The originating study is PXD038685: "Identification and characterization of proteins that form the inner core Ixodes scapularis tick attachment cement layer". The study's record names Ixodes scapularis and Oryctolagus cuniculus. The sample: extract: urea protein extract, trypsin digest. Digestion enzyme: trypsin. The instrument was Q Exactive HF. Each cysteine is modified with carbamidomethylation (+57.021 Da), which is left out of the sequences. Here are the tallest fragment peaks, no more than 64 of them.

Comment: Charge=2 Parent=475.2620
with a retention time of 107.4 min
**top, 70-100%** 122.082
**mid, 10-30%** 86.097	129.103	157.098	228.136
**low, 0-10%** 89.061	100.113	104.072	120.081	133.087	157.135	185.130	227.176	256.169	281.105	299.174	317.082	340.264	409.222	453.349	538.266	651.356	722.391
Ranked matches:
- [Carbamyl]-LAAIESFR, strong
Mods: carbamylation on the N-terminus; Molecular formula: C42H68N12O13; Theoretical neutral mass: 948.5029 Da; Precursor mass error: +6.9 ppm; Bonds covered: 5 of 7; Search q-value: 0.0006; Residues whose order the peaks leave open: S6-R8
Annotation: 409.222: y3, 538.266: y4, 651.356: y5, 722.391: y6, 157.098: b1, 228.136: b2, 299.174: b3, 129.103: a1, 256.169: internal AAI, 86.097: imm L/I, 120.081: imm F